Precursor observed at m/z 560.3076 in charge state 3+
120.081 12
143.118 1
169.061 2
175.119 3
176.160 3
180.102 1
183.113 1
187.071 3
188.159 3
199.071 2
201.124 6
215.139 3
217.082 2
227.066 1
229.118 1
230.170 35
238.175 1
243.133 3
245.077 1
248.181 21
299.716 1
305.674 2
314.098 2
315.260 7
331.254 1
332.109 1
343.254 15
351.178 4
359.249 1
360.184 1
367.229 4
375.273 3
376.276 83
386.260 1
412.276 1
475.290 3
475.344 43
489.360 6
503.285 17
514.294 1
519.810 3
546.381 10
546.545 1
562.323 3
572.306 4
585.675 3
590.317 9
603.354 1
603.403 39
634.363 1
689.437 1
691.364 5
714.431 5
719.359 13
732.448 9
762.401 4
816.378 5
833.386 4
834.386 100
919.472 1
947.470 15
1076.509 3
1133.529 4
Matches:
  (+229.16)-IC(+57.02)SEDLEGAVK(+229.16)	0.99
Calculated mass: 1677.9013 Da
Precursor mass error: -0.2 ppm
Share of listed intensity explained: 84%
Cleavages seen: 10 of 10
Observed mass: 1677.901 Da
Order not shown by the fragments: none
Identified fragments: 376.276 [y1] | 475.344 [y2] | 238.175 [y2 2+] | 546.381 [y3] | 603.403 [y4] | 732.448 [y5] | 343.254 [b1] | 503.285 [b2] | 590.317 [b3] | 719.359 [b4] | 834.386 [b5] | 947.470 [b6] | 1076.509 [b7] | 1133.529 [b8] | 359.249 [y1-NH3] | 714.431 [y5-H2O] | 572.306 [b3-H2O] | 816.378 [b5-H2O] | 315.260 [a1] | 475.290 [a2] | 562.323 [a3] | 691.364 [a4] | 919.472 [a6] | 169.061 [internal EG-H2O] | 187.071 [internal EG] | 199.071 [internal SE-H2O] | 201.124 [internal DL-CO] | 215.139 [internal LE-CO] | 217.082 [internal SE] | 227.066 [internal ED-H2O] | 229.118 [internal DL] | 243.133 [internal LE] | 245.077 [internal ED] | 314.098 [internal SED-H2O] | 332.109 [internal SED] | 230.170 [cleaved tag]

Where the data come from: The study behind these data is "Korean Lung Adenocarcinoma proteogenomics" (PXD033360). The analysed material came from Homo sapiens. The protease used was trypsin. Which instrument and fragmentation? Q Exactive and HCD.